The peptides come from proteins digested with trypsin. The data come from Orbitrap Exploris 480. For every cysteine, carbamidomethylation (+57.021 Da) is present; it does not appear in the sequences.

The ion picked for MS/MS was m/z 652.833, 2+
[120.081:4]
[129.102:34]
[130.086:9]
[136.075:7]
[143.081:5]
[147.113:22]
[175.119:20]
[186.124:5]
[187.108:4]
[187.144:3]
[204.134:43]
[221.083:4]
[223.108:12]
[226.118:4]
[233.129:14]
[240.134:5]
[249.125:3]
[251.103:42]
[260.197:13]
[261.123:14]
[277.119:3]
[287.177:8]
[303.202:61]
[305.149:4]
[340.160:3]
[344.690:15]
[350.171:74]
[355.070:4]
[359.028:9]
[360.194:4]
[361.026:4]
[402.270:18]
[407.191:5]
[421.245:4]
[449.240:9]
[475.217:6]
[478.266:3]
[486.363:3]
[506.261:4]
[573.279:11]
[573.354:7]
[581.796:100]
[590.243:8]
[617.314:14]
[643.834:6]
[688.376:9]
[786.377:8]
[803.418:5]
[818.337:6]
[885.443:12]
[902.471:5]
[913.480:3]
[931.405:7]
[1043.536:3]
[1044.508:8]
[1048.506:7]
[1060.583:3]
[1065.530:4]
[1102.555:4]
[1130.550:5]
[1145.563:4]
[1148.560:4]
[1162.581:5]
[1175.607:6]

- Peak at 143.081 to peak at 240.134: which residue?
  For a gap of 97.053, the match is proline (P), with residue mass 97.053.

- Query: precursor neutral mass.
  Mass (neutral) 1303.651 Da, computed as (m/z − 1.00728) × 2.

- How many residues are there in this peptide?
  11 residues.

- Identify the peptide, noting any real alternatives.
  AAPYVDDLRER (confident)

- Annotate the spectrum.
  y1 at 175.119, y5 at 688.376, y5^2 at 344.690, y7 at 902.471, y8 at 1065.530, y9 at 1162.581, y9^2 at 581.796, y10^2 at 617.314, b2 at 143.081, b3 at 240.134, b10 at 1130.550, y6-NH3 at 786.377, y7-NH3 at 885.443, y8-NH3 at 1048.506, y9-NH3 at 1145.563, y9-NH3^2 at 573.279, a10 at 1102.555, precursor-H2O^2 at 643.834, internal PYV at 360.194, internal PYVD at 475.217, internal PYVDD at 590.243, immonium Y at 136.075

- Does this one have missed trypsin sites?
  Missed cleavages: 1; C-terminal to R9.

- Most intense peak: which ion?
  m/z: 581.796 | Ion: y9^2 | Description: the last 9 residues (PYVDDLRER), charge 2+

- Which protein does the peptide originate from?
  Apolipoprotein A-IV (A0A8C4DD04), residues 253 to 263.

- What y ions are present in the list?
  y1, y5, y7, y8, y9 and y10.